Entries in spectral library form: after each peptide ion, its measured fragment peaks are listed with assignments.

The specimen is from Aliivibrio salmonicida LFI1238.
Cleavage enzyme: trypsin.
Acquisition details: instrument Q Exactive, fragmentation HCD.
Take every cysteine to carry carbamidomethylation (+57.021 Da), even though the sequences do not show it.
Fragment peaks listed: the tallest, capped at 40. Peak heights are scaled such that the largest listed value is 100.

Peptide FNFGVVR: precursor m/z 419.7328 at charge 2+
70.0657 10
71.0861 7
72.0814 9 immonium V
74.0606 2
84.0449 13
84.0813 4
85.1016 4
86.0969 35
101.0713 2
102.0553 13
110.0714 3
112.0871 4 immonium R-NH3
115.0869 2
120.0809 100 immonium F
129.1022 3
130.0497 2
136.0756 7
147.1126 2
149.0233 6
158.0923 3 y1-NH3
173.1283 2
175.1188 12 y1
217.0970 6
234.1234 2 a2
245.0917 4 b2-NH3
245.1234 2
262.1183 6 b2
262.1503 3
267.1490 2
274.1871 3 y2
288.2025 3
333.1876 9
373.2560 2 y3
387.1618 9
430.2768 6 y4
480.2563 5
500.2458 4
577.3451 5 y5
629.2877 4
674.3593 2 y6-NH3
Confidence: very strong, 99%

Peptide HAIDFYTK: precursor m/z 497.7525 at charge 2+
70.0657 13
72.0814 14
74.0606 17 immonium T
84.0449 3
84.0813 31 immonium K-NH3
86.0969 30 immonium L/I
92.1730 4
101.1076 3 immonium K
102.0553 5
105.0661 2
110.0715 100 immonium H
112.0872 2
120.0809 19 immonium F
129.1022 48 y1-H2O
130.0862 23 y1-NH3
136.0756 33 immonium Y
138.0663 5
147.1126 31 y1
157.1333 3
164.0818 3
173.0924 3
175.1189 6
181.1081 23 a2
209.1030 44 b2
212.1391 5
230.1498 6 y2-H2O
248.1602 18 y2
249.1234 2
263.1019 2 internal-DF
300.1549 4 internal-AID
304.1768 7 b3-H2O
322.1874 4 b3
376.1861 2 internal-IDF
411.2242 2 y3
434.2805 2
437.2130 9 b4
558.2910 4 y4
584.2823 10 b5
747.3464 3 b6
857.4385 4 y7
Confidence: very strong, 99%

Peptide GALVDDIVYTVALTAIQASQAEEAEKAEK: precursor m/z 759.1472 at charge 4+
213.1598 13 internal-LV
242.1498 100 b3
247.1077 13
268.1654 20 internal-ALT-H2O
286.1760 17 internal-ALT
313.1871 13 internal-AIQ
313.2233 16 a4
328.1865 13 internal-LVD
330.1296 24 internal-VDD
339.2028 13
341.2182 20 b4
344.1452 31 internal-DDI
346.1763 15
347.1932 20 y3
357.2129 14 internal-ALTA
443.2136 29 internal-LVDD
475.2875 17 y4
616.3414 16
645.8112 14 y12 2+
675.3672 14 y6
684.3575 13 b7
700.8374 10 y13-H2O 2+
701.3308 19 y13-NH3 2+
709.8414 13 y13 2+
766.3818 27 y14 2+
783.4240 12 b8
788.3840 10
801.9019 26 y15 2+
804.4101 14 y7
852.4257 36 y16 2+
908.9680 25 y17 2+
933.4528 18 y8
944.4882 23 y18 2+
994.0228 10 y19 2+
1004.4899 26 y9
1045.0439 11
1219.5801 38 y11
1290.6190 42 y12
1401.6543 15 y13-NH3
1418.6747 25 y13
Confidence: very strong, 99%

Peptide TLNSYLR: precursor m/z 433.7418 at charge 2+
70.0658 21
72.0814 12
74.0607 6 a1
84.0449 4
84.0814 4
86.0970 100 immonium L/I
87.0559 4 immonium N
98.9846 4
101.0714 8
120.0810 7
129.1024 5
133.0430 6
136.0756 5 immonium Y
141.0658 6
143.1179 5
159.0764 4
169.1335 4
171.1126 3
175.1189 18 y1
181.0971 14
185.1648 24
187.0714 3
187.1441 62 a2
209.0920 16
213.1598 7
215.1392 8 b2
235.6579 11
264.1684 3
274.1869 6
294.1810 6
373.2551 3
375.2348 6
379.1968 3
470.3087 13
522.3026 5
527.3300 19
538.2971 3 y4
640.4137 6
652.3406 11 y5
654.3271 3
Confidence: strong, 90%